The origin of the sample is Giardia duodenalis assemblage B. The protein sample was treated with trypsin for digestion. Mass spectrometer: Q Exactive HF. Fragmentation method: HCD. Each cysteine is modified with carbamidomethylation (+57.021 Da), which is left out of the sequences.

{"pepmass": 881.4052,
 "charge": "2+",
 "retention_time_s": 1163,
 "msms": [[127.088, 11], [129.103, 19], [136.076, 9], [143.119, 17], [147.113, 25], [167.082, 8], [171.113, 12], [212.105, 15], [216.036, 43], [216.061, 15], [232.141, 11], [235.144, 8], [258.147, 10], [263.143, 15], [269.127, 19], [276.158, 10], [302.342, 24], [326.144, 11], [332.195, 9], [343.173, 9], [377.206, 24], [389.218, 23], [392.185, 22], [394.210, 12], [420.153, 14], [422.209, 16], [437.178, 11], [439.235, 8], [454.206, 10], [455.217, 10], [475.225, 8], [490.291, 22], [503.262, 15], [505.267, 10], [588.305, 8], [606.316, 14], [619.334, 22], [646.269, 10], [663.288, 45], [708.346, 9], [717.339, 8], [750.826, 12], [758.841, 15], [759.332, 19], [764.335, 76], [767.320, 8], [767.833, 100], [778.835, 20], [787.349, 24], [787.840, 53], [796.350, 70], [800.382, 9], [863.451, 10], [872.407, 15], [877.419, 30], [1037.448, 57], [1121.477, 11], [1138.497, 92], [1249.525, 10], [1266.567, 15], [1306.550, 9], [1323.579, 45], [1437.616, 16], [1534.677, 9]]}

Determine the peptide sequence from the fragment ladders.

Converting the precursor at m/z 881.4052 (2+) to neutral mass gives 1760.796 Da.

We read the y series from the C-terminus, starting from water plus a proton (19.018):
y1 147.113: +128.095 = K
y3 332.195: +185.082 = a gap that fits A + N, or G + Q (order open)
y4 389.218: +57.023 = G
y5 503.262: +114.044 = N
y6 663.288: +160.026 = C(+57.02)
y7 764.335: +101.047 = T
y8 877.419: +113.084 = L/I
y9 1037.448: +160.029 = C(+57.02)
y10 1138.497: +101.049 = T
y11 1266.567: +128.070 = Q
y12 1323.579: +57.012 = G
y13 1437.616: +114.037 = N
y14 1534.677: +97.061 = P
Mass difference, last y ion to MH+: 227.13 = a gap that fits A + R, or L/I + N, or Q + V (order open)

b-ion series, N-terminus onward, starting at 1.007 (a proton):
b2 171.113: +170.106 = a gap that fits A + V, or G + L/I (order open)
b? 439.235: +268.122 = an open gap

Between the cleavages of b 171.113 and y 1534.677, by the precursor mass: 57.02 = G

These steps get as far as (170.106 Da)GPNGQTCLTCNG(185.082 Da)K, leaving the gaps open. L is written for L/I.

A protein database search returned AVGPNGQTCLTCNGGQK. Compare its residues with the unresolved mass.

The gap of 170.106 is AV, calculated 170.106.
The gap of 185.082 is GQ, calculated 185.080.
The peptide's calculated mass is 1760.793 Da.

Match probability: 0.99
Labelled peaks:
mz,ion
147.113,y(1) +K
332.195,y(3) +GQ
389.218,y(4) +G
503.262,y(5) +N
663.288,y(6) +C
764.335,y(7) +T
877.419,y(8) +L
1037.448,y(9) +C
1138.497,y(10) +T
1266.567,y(11) +Q
1323.579,y(12) +G
1437.616,y(13) +N
1534.677,y(14) +P
767.833,y(14)^2+
796.350,y(15)^2+ +G
171.113,b(2) +AV
439.235,b(5) +GPN
129.103,y(1)-18
258.147,y(2)-17
646.269,y(6)-17
1121.477,y(10)-17
1249.525,y(11)-17
1306.550,y(12)-17
758.841,y(14)-18^2+
759.332,y(14)-17^2+
787.349,y(15)-18^2+
787.840,y(15)-17^2+
422.209,b(5)-17
143.119,a(2)
872.407,prec-18^2+
212.105,int. PN
269.127,int. GPN
326.144,int. GPNG